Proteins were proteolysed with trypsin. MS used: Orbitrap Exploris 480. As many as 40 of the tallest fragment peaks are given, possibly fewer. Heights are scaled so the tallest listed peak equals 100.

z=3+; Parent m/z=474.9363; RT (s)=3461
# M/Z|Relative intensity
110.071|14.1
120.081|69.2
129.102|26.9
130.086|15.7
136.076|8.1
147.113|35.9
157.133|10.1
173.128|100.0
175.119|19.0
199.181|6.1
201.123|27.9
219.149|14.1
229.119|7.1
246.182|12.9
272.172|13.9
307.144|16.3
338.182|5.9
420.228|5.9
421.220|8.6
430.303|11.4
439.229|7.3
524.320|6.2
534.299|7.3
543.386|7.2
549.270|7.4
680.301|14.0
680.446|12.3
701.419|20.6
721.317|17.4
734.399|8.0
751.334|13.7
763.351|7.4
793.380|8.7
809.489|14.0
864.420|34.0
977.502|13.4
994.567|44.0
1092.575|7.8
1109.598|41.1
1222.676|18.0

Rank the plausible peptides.
SLLDGQEHIALVK (99%)

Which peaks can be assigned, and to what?
110.071: immonium H | 129.102: y1-H2O | 130.086: y1-NH3 | 147.113: y1 | 173.128: a2 | 201.123: b2 | 229.119: int. LD | 246.182: y2 | 430.303: y4 | 543.386: y5 | 680.446: y6 | 809.489: y7 | 994.567: y9 | 1092.575: y10-NH3 | 1109.598: y10 | 1222.676: y11